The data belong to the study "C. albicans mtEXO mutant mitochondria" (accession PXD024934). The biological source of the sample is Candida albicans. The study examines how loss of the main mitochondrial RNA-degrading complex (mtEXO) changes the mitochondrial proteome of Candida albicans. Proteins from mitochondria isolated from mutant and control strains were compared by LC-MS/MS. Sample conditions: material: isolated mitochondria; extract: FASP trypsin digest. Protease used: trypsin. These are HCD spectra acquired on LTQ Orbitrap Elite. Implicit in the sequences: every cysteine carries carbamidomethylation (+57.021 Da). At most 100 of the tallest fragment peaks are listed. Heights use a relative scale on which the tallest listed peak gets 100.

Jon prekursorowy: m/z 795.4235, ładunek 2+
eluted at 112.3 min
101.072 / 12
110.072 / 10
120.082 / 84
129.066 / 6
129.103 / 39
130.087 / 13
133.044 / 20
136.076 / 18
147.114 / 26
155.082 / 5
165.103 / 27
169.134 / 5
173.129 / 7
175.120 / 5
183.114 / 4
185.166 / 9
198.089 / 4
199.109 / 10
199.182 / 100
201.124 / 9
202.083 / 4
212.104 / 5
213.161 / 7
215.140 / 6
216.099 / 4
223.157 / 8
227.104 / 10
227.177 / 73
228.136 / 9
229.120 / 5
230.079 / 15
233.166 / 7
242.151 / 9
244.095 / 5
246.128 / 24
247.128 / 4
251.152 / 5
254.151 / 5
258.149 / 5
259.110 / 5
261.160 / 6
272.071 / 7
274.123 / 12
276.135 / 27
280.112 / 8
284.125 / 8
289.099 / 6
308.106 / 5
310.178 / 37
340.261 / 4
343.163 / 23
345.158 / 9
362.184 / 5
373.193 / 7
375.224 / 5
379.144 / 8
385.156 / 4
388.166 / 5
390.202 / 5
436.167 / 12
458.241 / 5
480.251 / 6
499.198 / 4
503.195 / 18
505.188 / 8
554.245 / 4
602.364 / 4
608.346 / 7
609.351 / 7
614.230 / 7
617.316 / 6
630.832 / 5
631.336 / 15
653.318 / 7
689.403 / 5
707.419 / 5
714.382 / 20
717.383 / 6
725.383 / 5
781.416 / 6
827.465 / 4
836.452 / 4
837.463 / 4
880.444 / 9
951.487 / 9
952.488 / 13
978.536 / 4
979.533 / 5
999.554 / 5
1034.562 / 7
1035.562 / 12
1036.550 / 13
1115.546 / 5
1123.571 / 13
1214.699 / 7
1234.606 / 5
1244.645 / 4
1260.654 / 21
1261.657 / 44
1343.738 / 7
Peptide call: LVCFAATLPNIGEGK
How sure: 99%
Could also be: n/a
Modified residues: only the fixed ones
Error: +2.6 ppm
Explained intensity: 20%
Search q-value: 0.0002
Neutral mass: 1588.832 Da
Fragment assignments:
147.114 y1
390.202 y4
714.382 y7
827.465 y8
999.554 y10
213.161 b2
373.193 b3
129.103 y1-H2O
130.087 y1-NH3
185.166 a2
120.082 Imm-F
133.044 Imm-C(cam)
Apparently also in the isolation window: LLIQSGVYDQVVEK, charge 2, m/z 795.95; its peaks: b2 227.177, b3 340.261, y3 375.224, y6 717.383, y7 880.444, y10 1123.571